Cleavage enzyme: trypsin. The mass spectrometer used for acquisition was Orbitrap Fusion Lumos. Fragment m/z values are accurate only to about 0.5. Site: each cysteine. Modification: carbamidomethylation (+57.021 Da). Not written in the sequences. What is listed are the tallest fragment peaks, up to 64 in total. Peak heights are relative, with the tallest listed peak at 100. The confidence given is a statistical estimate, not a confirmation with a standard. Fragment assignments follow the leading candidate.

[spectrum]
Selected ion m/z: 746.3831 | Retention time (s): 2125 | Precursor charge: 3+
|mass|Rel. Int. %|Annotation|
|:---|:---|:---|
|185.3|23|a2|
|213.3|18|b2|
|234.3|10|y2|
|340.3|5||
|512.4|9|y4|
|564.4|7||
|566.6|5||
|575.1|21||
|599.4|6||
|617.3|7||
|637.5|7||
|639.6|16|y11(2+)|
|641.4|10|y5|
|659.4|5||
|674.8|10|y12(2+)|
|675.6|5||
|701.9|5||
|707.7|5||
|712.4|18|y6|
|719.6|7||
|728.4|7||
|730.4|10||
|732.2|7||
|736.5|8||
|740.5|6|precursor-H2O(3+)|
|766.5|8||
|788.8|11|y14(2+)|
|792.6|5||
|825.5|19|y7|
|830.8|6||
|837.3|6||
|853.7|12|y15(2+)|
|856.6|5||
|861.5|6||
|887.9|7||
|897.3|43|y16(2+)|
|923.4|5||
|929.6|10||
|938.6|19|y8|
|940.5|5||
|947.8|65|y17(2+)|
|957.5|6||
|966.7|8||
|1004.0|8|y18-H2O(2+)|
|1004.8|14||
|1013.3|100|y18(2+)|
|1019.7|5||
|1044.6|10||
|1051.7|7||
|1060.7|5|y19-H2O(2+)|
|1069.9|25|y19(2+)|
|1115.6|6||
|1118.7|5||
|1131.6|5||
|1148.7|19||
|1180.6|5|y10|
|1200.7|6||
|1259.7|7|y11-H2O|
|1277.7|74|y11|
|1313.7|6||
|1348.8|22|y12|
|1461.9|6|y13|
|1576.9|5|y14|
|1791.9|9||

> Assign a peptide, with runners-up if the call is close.
VLMTSEDLAPNKILAEYDSK
Match probability: 99%

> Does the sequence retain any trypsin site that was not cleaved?
1 left uncut: after K12.